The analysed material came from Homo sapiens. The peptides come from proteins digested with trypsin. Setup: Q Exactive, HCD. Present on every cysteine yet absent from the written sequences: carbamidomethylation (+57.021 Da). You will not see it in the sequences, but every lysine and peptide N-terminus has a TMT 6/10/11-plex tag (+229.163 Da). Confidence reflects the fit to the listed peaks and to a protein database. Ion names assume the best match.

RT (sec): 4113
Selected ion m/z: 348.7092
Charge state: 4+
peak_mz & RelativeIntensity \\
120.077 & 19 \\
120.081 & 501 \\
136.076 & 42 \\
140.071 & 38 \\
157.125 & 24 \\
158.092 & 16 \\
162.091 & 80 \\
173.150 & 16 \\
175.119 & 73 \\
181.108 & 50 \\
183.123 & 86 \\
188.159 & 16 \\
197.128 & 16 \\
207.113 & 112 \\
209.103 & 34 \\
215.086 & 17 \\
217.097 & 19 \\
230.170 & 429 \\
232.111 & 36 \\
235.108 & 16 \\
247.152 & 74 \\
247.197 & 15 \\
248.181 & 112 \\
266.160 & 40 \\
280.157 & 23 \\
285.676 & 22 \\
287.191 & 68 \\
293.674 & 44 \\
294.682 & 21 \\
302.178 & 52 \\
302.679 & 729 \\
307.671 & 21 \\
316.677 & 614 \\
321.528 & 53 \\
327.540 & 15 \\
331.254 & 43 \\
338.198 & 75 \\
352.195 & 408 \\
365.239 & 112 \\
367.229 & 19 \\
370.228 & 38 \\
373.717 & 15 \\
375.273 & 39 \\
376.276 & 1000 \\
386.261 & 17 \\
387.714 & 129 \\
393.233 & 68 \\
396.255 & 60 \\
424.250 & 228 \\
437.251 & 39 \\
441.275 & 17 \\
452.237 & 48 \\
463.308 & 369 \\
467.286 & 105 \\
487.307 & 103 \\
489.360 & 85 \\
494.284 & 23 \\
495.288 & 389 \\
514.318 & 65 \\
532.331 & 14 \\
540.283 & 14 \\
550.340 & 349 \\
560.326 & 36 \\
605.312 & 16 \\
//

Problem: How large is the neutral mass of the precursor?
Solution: That works out to 1390.808 Da: (m/z − 1.00728) × 4.

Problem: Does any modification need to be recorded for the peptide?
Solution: No modification to report.

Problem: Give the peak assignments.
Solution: y1 at 376.276; y2 at 489.360; b1 at 287.191; b2 at 424.250; b3 at 495.288; b4++ at 316.677; b5++ at 352.195; b6++ at 387.714; b7++ at 452.237; b4-H2O++ at 307.671; a2 at 396.255; int HA-CO at 181.108; int HA at 209.103; cleaved tag at 230.170

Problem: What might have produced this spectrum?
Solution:
  GHAHAAEIK | 99%

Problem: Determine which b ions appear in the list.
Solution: b1, b2, b3, b4, b5, b6 and b7.

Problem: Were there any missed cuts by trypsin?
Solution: Zero missed sites.

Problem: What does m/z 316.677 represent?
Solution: The ion observed at m/z 316.677 is b4++. It represents the first 4 residues (GHAH), charge 2+.